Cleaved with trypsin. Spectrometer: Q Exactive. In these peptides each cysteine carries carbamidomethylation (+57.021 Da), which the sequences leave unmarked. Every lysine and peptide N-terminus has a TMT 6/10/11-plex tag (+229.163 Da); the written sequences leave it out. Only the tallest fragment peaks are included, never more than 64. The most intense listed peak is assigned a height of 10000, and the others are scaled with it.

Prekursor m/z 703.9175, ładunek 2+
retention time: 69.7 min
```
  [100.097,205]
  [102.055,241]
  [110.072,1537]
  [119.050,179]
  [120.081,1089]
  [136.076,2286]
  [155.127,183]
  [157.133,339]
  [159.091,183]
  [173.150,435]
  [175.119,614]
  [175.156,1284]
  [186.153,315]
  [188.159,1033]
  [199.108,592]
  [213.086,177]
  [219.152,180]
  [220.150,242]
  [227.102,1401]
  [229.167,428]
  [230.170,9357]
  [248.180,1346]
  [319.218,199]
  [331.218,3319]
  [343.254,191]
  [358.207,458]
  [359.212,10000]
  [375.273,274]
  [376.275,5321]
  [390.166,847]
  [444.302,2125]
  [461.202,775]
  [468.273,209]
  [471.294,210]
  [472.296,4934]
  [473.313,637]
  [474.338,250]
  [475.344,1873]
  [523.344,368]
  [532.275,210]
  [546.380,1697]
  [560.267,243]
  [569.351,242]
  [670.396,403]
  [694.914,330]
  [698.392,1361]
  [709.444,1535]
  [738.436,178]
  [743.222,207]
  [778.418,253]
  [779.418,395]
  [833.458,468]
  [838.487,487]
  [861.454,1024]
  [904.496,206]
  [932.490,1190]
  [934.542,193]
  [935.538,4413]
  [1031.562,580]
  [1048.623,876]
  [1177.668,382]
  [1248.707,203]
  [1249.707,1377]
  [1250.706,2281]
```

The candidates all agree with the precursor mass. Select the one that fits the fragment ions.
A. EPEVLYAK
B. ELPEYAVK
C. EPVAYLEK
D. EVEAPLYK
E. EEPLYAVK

Candidate B. Matches (b and y ions) = 4 for A, 15 for B, 4 for C, 4 for D and 10 for E.

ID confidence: high, 99%
Matched peaks: 376.28 is y1 | 475.34 is y2 | 546.38 is y3 | 709.44 is y4 | 838.49 is y5 | 935.54 is y6 | 468.27 is y6 2+ | 1048.62 is y7 | 359.21 is b1 | 472.30 is b2 | 569.35 is b3 | 698.39 is b4 | 861.45 is b5 | 932.49 is b6 | 1031.56 is b7 | 331.22 is a1 | 444.30 is a2 | 670.40 is a4 | 833.46 is a5 | 904.50 is a6 | 694.91 is parent-H2O 2+ | 199.11 is PE-CO internal | 227.10 is PE internal | 390.17 is PEY internal | 461.20 is PEYA internal | 560.27 is PEYAV internal | 102.06 is Imm-E | 136.08 is Imm-Y | 230.17 is tag ion